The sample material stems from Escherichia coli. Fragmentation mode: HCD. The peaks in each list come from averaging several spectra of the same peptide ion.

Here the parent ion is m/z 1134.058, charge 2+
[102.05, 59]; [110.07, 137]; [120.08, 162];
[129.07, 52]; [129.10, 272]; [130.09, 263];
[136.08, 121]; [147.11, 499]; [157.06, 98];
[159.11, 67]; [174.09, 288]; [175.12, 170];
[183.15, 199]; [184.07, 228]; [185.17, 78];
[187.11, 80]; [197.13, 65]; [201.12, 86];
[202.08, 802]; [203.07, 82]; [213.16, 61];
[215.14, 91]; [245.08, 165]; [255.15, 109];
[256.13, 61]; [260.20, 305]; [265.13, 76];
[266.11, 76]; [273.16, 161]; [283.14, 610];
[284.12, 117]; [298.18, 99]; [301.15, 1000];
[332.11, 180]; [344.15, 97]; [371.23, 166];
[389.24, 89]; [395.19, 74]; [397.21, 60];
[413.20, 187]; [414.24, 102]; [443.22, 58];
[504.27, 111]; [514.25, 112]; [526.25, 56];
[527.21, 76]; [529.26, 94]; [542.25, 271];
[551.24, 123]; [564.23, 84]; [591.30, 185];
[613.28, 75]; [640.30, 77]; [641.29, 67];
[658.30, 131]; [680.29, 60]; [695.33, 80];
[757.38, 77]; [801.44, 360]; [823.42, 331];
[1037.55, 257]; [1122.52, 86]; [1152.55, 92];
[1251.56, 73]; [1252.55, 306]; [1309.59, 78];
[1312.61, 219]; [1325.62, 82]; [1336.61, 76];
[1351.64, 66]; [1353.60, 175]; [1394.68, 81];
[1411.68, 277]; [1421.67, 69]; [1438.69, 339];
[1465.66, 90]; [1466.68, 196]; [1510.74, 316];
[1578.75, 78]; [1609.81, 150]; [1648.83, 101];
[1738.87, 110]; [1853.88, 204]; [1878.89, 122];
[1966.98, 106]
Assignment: NSVIDEVVVC[+57.0215]DTIPLSDEIK plus a sodium ion in place of a proton (+21.982 Da), site not determined 0.99
Source protein: Ribose-phosphate pyrophosphokinase (prs, P0A717)
Residues: 263-282
Fragment assignments: 102.05 -> imm E; 129.10 -> y1-H2O; 130.09 -> y1-NH3; 147.11 -> y1; 159.11 -> internal-SV-CO; 174.09 -> a2; 184.07 -> b2-H2O; 185.17 -> internal-VI-CO; 187.11 -> internal-SV; 197.13 -> internal-TI-H2O; 201.12 -> internal-LS; 202.08 -> b2; 203.07 -> internal-SD; 213.16 -> internal-VI; 215.14 -> internal-TI; 245.08 -> internal-DE; 260.20 -> y2; 273.16 -> a3; 283.14 -> b3-H2O; 284.12 -> b3-NH3; 298.18 -> internal-PLS; 301.15 -> b3; 332.11 -> internal-SDE; 344.15 -> internal-DEV; 371.23 -> y3-H2O; 389.24 -> y3; 397.21 -> b4-NH3; 413.20 -> internal-PLSD; 414.24 -> b4; 443.22 -> internal-DEVV; 504.27 -> y4; 529.26 -> b5; 542.25 -> internal-PLSDE; 591.30 -> y5; 640.30 -> b6-H2O; 658.30 -> b6; 757.38 -> b7; 801.44 -> y7; 1252.55 -> b11; 1312.61 -> y11; 1325.62 -> a12; 1353.60 -> b12; 1411.68 -> y12; 1438.69 -> a13; 1466.68 -> b13; 1510.74 -> y13; 1609.81 -> y14; 1738.87 -> y15; 1853.88 -> y16; 1878.89 -> b17; 1966.98 -> y17